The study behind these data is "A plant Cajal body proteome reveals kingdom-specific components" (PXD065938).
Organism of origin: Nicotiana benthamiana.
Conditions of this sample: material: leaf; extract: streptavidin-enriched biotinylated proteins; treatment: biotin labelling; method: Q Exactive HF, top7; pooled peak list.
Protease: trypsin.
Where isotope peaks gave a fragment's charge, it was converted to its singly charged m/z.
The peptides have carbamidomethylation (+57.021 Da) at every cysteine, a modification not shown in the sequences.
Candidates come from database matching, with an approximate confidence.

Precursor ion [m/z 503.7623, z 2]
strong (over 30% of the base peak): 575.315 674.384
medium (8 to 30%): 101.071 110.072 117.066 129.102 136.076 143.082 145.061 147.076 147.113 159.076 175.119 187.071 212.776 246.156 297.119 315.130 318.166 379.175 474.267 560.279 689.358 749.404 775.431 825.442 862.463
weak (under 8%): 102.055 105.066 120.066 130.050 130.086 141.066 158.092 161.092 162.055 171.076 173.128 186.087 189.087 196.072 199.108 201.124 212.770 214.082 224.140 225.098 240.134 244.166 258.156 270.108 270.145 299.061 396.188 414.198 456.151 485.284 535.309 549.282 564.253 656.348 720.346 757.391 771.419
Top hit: GSSTVTRPTT - secure
Molecular formula: C40H71N13O17
Calculated monoisotopic mass: 1005.5091 Da
Error: +1.0 ppm
Backbone bonds with an ion: 7 of 9
Order not fixed by the main ion series: G1-S2, P8-T9
Assigned peaks:
120.066 y1 +T
318.166 y3 +PT
474.267 y4 +R
575.315 y5 +T
674.384 y6 +V
775.431 y7 +T
862.463 y8 +S
145.061 b2 +GS
689.358 b7
102.055 y1-18
214.082 b3-18
315.130 b4-18
414.198 b5-18
117.066 a2
161.092 int. ST-28
171.076 int. ST-18
173.128 int. TV-28
189.087 int. ST
199.108 int. PT
201.124 int. TV
258.156 int. TR